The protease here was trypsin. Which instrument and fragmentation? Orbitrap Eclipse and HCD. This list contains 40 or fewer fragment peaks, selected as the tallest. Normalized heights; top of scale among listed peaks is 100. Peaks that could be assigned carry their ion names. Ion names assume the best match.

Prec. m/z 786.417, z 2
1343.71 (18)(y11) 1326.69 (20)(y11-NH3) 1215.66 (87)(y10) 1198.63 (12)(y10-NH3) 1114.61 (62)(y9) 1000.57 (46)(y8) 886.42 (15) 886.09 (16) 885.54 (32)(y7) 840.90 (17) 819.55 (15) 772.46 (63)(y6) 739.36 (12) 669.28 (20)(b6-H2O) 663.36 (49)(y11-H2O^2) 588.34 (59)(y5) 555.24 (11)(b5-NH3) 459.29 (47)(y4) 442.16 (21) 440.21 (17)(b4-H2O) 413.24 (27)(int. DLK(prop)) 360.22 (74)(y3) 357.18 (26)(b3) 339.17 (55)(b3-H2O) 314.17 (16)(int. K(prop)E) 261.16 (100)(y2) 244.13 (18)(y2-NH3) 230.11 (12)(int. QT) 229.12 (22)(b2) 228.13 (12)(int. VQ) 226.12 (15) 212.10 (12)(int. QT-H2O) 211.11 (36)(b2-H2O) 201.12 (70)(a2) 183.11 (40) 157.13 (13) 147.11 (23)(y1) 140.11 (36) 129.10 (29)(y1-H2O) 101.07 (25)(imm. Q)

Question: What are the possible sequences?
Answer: EVQTNDLK(prop)EVVNK, 0.90